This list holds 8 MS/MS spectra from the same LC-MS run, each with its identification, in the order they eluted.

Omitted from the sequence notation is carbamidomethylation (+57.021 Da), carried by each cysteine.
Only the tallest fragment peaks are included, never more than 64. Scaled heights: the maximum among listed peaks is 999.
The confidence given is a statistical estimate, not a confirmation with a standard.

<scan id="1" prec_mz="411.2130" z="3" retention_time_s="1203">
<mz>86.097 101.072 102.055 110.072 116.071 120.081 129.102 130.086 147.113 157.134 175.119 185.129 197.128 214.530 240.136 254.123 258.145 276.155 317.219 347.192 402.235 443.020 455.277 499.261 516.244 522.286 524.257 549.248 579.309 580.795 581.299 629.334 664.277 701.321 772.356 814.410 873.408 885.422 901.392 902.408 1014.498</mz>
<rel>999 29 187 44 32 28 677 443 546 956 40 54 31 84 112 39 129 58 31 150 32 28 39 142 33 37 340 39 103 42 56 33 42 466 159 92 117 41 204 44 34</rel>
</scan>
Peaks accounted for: 147.113: y1+ +K | 276.155: y2+ +E | 347.192: y3+ +A | 549.248: y5+ +SD | 664.277: y6+ +D | 524.257: y9++ +NRL | 580.795: y10++ +I | 185.129: b2+ +AI | 455.277: b4+ +NR | 129.102: y1-H2O+ | 130.086: y1-NH3+ | 258.145: y2-H2O+ | 157.134: a2+ | 499.261: internal NRLD | 86.097: immonium L/I | 102.055: immonium E | 581.299: y10++ M+1
Top candidate: AINRLDSDAEK
Match confidence: firm, 99%
Lower-ranked matches: none in contention

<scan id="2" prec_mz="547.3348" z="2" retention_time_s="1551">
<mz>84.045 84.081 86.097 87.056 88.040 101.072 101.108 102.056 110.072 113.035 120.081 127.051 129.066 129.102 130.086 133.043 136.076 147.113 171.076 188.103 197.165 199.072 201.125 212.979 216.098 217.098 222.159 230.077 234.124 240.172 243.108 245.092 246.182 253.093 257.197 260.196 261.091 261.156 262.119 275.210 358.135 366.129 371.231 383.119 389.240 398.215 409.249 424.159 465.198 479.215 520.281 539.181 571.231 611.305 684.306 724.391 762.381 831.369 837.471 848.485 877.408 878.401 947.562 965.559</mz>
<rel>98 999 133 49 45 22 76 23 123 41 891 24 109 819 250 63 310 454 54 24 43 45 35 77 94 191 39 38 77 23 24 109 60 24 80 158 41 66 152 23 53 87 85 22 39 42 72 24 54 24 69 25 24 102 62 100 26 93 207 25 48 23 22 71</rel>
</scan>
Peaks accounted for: 147.113: y1+ +K | 246.182: y2+ +V | 409.249: y3+ +Y | 611.305: y5+ +SD | 724.391: y6+ +I | 837.471: y7+ +L | 965.559: y8+ +K | 257.197: b2+ +KK | 848.485: b7+ | 947.562: b8+ +V | 129.102: y1-H2O+ | 130.086: y1-NH3+ | 240.172: b2-NH3+ | 101.108: a1+ | 366.129: internal SDY | 465.198: internal SDYV | 479.215: internal ISDY | 84.081: immonium K-NH3 | 86.097: immonium L/I | 88.040: immonium D | 136.076: immonium Y
Top candidate: KKLISDYVK
Match confidence: firm, 99%
Lower-ranked matches: none in contention
Another precursor seems to contribute: TNDNQMEIK, charge 2, m/z 546.75; its peaks: 216.098: b2+ | 260.196: y2+ | 389.240: y3+ | 520.281: y4+ | 762.381: y6+ | 877.408: y7+

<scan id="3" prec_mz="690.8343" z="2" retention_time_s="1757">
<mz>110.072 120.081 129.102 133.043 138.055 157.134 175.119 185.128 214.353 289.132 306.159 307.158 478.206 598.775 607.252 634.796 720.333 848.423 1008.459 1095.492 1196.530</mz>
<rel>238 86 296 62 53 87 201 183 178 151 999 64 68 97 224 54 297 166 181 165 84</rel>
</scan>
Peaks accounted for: 175.119: y1+ +R | 306.159: y2+ +M | 478.206: y4+ +GD | 607.252: y5+ +E | 720.333: y6+ +I | 848.423: y7+ +K | 1008.459: y8+ +C | 1095.492: y9+ +S | 1196.530: y10+ +T | 598.775: y10++ | 185.128: b2+ +IA | 289.132: y2-NH3+ | 157.134: a2+ | 133.043: immonium C(cam)
Top candidate: IATSCKIEGDMR
Match confidence: firm, 99%
Lower-ranked matches: none in contention

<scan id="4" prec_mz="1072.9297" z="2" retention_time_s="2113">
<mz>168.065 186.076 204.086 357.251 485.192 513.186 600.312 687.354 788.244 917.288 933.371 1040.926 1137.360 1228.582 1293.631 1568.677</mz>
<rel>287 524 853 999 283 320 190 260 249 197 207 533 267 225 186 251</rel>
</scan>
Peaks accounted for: 357.251: y3+ +PLK | 1228.582: y11+ | 513.186: b5+ | 788.244: b7+ +CD | 917.288: b8+ +E | 1137.360: b10+ +GY | 1568.677: y14-CH4SO+ | 485.192: a5+ | 1040.926: parent-CH4SO++
Top candidate: GGTCHCDEGYTGVSCM[Oxidation]PLK
Match confidence: good, 90%
Lower-ranked matches: none in contention

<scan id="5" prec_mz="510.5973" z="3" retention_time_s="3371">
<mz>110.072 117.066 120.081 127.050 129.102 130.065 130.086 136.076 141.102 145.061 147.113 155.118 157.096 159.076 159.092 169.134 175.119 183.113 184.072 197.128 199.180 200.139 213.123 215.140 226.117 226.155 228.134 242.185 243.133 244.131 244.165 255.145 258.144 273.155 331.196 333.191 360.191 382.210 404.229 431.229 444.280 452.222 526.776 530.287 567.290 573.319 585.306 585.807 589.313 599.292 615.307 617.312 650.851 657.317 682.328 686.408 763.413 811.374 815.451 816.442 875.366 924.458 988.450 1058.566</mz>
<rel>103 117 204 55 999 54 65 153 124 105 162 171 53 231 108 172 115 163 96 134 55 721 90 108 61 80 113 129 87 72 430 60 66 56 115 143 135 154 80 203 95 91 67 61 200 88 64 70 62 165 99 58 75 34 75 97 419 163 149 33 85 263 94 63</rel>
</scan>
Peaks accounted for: 175.119: y1+ +R | 452.222: y3+ +YN | 599.292: y4+ +F | 875.366: y6+ +EM[Oxidation] | 988.450: y7+ +I | 145.061: b2+ +GS | 682.328: y5-CH4SO+ | 811.374: y6-CH4SO+ | 924.458: y7-CH4SO+ | 127.050: b2-H2O+ | 184.072: b3-H2O+ | 117.066: a2+ | 120.081: immonium F | 136.076: immonium Y
Top candidate: GSGVLKIEM[Oxidation]FYNR
Match confidence: good, 90%
Lower-ranked matches: none in contention
Another precursor seems to contribute: TGVPVYAWK, charge 2, m/z 510.78; its peaks: 147.113: y1+ | 159.076: b2+ | 258.144: b3+ | 333.191: y2+ | 404.229: y3+ | 567.290: y4+ | 763.413: y6+

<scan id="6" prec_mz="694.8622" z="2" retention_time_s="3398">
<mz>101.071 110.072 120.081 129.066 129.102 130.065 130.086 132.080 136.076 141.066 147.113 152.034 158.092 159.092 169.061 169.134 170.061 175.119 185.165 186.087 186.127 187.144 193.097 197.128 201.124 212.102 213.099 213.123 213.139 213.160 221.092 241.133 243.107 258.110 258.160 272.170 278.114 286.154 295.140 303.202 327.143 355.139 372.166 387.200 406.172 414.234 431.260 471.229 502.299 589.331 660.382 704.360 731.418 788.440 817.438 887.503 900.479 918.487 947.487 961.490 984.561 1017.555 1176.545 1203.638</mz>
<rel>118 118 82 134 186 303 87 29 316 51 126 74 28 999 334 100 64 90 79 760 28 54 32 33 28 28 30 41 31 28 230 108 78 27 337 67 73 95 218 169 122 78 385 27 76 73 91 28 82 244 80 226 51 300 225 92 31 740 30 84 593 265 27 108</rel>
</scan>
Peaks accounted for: 147.113: y1+ +K | 303.202: y3+ +GV | 431.260: y4+ +Q | 502.299: y5+ +A | 589.331: y6+ +S | 704.360: y7+ +D | 817.438: y8+ +L | 918.487: y9+ +T | 1017.555: y10+ +V | 1203.638: y11+ +W | 186.087: b2+ +GQ | 372.166: b3+ +W | 471.229: b4+ +V | 129.102: y1-H2O+ | 130.086: y1-NH3+ | 414.234: y4-NH3+ | 900.479: y9-H2O+ | 169.061: b2-NH3+ | 355.139: b3-NH3+ | 158.092: a2+ | 201.124: internal VT | 258.160: internal WV-CO | 286.154: internal WV | 387.200: internal WVT | 101.071: immonium Q | 159.092: immonium W
Top candidate: GQWVTLDSAQGVK
Match confidence: firm, 99%
Lower-ranked matches: none in contention

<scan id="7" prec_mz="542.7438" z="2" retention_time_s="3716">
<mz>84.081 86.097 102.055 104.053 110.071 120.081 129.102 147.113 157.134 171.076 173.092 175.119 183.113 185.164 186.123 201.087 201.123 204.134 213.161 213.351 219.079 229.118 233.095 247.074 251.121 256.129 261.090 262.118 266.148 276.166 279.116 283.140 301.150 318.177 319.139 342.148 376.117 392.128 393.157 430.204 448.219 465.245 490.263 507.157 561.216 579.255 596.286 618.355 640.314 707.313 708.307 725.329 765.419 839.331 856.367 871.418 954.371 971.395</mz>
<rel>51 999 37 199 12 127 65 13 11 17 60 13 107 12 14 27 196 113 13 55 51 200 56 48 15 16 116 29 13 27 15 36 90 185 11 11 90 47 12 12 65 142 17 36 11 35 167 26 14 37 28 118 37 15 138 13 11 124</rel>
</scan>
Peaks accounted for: 147.113: y1+ +K | 204.134: y2+ +G | 318.177: y3+ +N | 465.245: y4+ +F | 596.286: y5+ +M | 725.329: y6+ +E | 856.367: y7+ +M | 971.395: y8+ +D | 229.118: b2+ +ID | 129.102: y1-H2O+ | 186.123: y2-H2O+ | 301.150: y3-NH3+ | 448.219: y4-NH3+ | 579.255: y5-NH3+ | 707.313: y6-H2O+ | 708.307: y6-NH3+ | 954.371: y8-NH3+ | 342.148: b3-H2O+ | 201.123: a2+ | 219.079: internal DM-CO | 233.095: internal ME-CO | 247.074: internal DM | 251.121: internal MF-CO | 261.090: internal ME | 262.118: internal FN | 279.116: internal MF | 319.139: internal FNG | 376.117: internal DME | 392.128: internal MEM | 393.157: internal MFN | 507.157: internal DMEM | 84.081: immonium K-NH3 | 86.097: immonium L/I | 102.055: immonium E | 104.053: immonium M | 120.081: immonium F
Top candidate: IDMEMFNGK
Match confidence: firm, 99%
Lower-ranked matches: none in contention

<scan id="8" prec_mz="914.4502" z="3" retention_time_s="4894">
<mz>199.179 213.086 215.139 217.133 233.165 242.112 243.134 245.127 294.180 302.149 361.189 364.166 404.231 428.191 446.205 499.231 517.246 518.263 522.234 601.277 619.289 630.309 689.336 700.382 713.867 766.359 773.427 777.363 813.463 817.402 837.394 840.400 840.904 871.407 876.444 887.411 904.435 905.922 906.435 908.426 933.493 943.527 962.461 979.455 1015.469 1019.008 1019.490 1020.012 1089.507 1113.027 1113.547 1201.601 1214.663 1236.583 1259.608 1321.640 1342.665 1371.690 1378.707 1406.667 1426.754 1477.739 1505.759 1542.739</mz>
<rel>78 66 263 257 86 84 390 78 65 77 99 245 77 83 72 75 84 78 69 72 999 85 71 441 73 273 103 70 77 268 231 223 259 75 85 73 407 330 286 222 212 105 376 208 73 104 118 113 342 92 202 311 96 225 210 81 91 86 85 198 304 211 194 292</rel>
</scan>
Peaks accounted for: 404.231: y3+ +WAK | 518.263: y4+ +N | 689.336: y6+ +GN | 817.402: y8+ +GA | 904.435: y9+ +S | 1089.507: y11+ +GQ | 1236.583: y12+ +F | 1113.027: y20++ | 242.112: b3+ +SGP | 446.205: b5+ +FG | 517.246: b6+ +A | 933.493: b9+ +LFR | 1259.608: b12+ +PDN | 630.309: b12++ | 1406.667: b13+ +F | 1505.759: b14+ +V | 887.411: y9-NH3+ | 1015.469: y10-NH3+ | 428.191: b5-H2O+ | 499.231: b6-H2O+ | 908.426: parent-H2O+++ | 302.149: internal GPF | 361.189: internal NFV
Top candidate: SGPFGALFRPDNFVFGQSGAGNNWAK
Match confidence: firm, 99%
Lower-ranked matches: none in contention

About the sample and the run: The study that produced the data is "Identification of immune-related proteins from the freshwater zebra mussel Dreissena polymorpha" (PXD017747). This one is from Dreissena polymorpha. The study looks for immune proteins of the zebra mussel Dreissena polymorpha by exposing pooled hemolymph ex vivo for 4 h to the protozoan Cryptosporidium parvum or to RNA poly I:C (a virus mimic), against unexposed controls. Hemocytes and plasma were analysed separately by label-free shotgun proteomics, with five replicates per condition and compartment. Hemolymph centrifuged into hemocytes (Tri-reagent extraction) and plasma (acetone precipitation); short SDS-PAGE migration, single band, trypsin digestion; nanoLC C18 90 min gradient, Q Exactive HF data-dependent Top20, spectral counting. The proteins had been digested by trypsin. Source instrument: Q Exactive HF.